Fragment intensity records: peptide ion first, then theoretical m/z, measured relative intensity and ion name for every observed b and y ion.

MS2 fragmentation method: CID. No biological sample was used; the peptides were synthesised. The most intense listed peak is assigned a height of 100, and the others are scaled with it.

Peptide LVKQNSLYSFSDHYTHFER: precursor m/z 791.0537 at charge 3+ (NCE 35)
226.119 1 y3++
235.160 1 b4++
292.182 2 b5++
294.648 1 y4++
304.162 2 y2
341.255 4 b3
345.172 2 y5++
392.240 3 b7++
451.230 11 y3
469.313 16 b4
495.233 47 y7++
517.287 2 b9++
552.747 6 y8++
583.356 4 b5
588.289 15 y4
596.263 5 y9++
634.338 14 b11++
669.797 11 y10++
670.388 9 b6
689.337 31 y5
691.851 10 b12++
713.313 22 y11++
760.381 15 b13++
794.844 1 y12++
841.912 11 b14++
851.386 21 y13++
852.400 24 y6
892.436 5 b15++
894.902 30 y14++
946.536 5 b8
951.924 100 y15++
960.966 7 b16++
989.459 18 y7
1033.568 3 b9
1034.500 4 b17++
1099.021 19 b18++
1104.486 7 y8
1129.535 5 y18++
1180.636 3 b10
1191.518 6 y9
1267.668 1 b11
1338.586 4 y10
1382.695 8 b12
1425.618 5 y11
1588.682 1 y12
1788.798 1 y14

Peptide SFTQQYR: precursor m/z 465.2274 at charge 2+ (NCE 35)
175.119 7 y1
235.108 30 b2
297.653 1 y4++
336.155 10 b3
338.182 15 y2
348.177 39 y5++
421.711 4 y6++
464.214 1 b4
592.273 8 b5
594.299 21 y4
695.347 100 y5
755.336 6 b6
842.416 1 y6

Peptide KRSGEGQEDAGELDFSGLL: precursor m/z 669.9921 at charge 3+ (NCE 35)
215.132 1 b4++
245.186 1 y2
285.203 1 b2
302.207 1 y3
308.164 1 b6++
372.193 1 b7++
372.235 1 b3
389.239 1 y4
429.257 1 b4
436.715 1 b8++
494.228 1 b9++
529.747 1 b10++
536.308 1 y5
558.257 1 b11++
558.299 1 b5
615.321 1 b6
622.779 1 b12++
651.335 3 y6
679.321 2 b13++
736.834 2 b14++
743.379 1 b7
764.419 1 y7
810.368 5 b15++
853.884 7 b16++
872.422 1 b8
882.395 64 b17++
893.461 1 y8
938.937 100 b18++
940.437 44 y18++
950.483 1 y9
987.449 1 b9
1021.520 1 y10
1058.486 1 b10
1115.508 1 b11
1136.547 1 y11
1244.550 1 b12
1265.590 1 y12
1393.648 1 y13

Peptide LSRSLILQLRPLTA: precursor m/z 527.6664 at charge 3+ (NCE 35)
179.116 1 b3++
191.103 4 y2
201.123 2 b2
279.174 1 y5++
304.187 1 y3
335.716 5 y6++
357.224 2 b3
392.258 15 b7++
399.745 12 y7++
401.239 27 y4
444.257 3 b4
456.287 41 y8++
512.829 32 y9++
557.341 23 y5
569.371 1 y10++
590.880 100 b10++
612.887 1 y11++
639.406 2 b11++
670.425 53 y6
695.948 67 b12++
734.454 1 y13++
746.472 95 b13++
783.509 8 b7
798.483 20 y7
911.567 7 y8
1024.651 1 y9

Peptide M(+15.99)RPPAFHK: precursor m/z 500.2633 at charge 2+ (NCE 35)
147.113 8 y1
284.172 18 y2
285.147 5 b5++
300.169 3 y5++
304.144 22 b2
348.695 1 y6++
358.681 3 b6++
401.197 7 b3
426.746 11 y7++
427.211 100 b7++
431.240 9 y3
502.277 1 y4
569.286 15 b5
599.330 4 y5
696.383 42 y6
716.355 92 b6
852.484 14 y7
853.414 78 b7

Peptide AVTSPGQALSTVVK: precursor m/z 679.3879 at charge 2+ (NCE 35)
246.181 3 y2
272.160 5 b3
345.250 2 y3
359.193 7 b4
359.229 7 y7++
423.258 2 y8++
446.297 5 y4
451.769 1 y9++
456.245 1 b5
500.295 54 y10++
513.267 1 b6
533.329 12 y5
543.811 31 y11++
594.335 84 y12++
641.325 6 b7
643.869 4 y13++
646.413 10 y6
712.362 3 b8
717.451 11 y7
825.446 7 b9
845.509 4 y8
902.531 7 y9
912.479 4 b10
999.583 100 y10
1013.526 1 b11
1086.615 23 y11
1112.595 4 b12
1187.663 14 y12
1211.663 8 b13

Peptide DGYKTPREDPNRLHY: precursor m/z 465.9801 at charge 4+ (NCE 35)
173.056 1 b2
182.081 7 y1
196.780 1 y4+++
234.794 1 y5+++
267.145 1 y6+++
283.134 1 b5++
294.666 1 y4++
305.487 1 y7+++
319.140 10 y2
336.119 1 b3
348.502 1 y8+++
351.688 1 y5++
387.184 1 b10+++
400.214 100 y6++
400.535 100 y9+++
409.711 1 b7++
425.198 1 b11+++
432.886 7 y10+++
457.728 3 y7++
474.233 13 b8++
477.232 2 b12+++
509.267 9 y12+++
514.927 4 b13+++
531.746 74 b9++
560.613 60 b14+++
563.622 3 y13+++
565.262 2 b5
580.273 1 b10++
582.629 3 y14+++
588.325 1 y4
600.299 2 y9++
637.294 1 b11++
648.826 1 y10++
662.314 1 b6
699.350 2 y11++
702.368 1 y5
715.345 1 b12++
763.397 1 y12++
799.421 1 y6
818.416 1 b7
844.929 1 y13++
873.440 1 y14++
947.458 1 b8
1062.485 1 b9

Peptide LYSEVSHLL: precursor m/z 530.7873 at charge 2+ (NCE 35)
235.142 1 y4++
245.186 6 y2
277.155 31 b2
349.198 1 y6++
364.187 6 b3
382.245 11 y3
392.714 4 y7++
408.698 2 b7++
465.240 30 b8++
469.277 18 y4
474.245 8 y8++
493.229 6 b4
568.345 13 y5
592.298 7 b5
679.330 3 b6
697.388 7 y6
784.420 100 y7
816.389 9 b7
929.473 8 b8
947.483 4 y8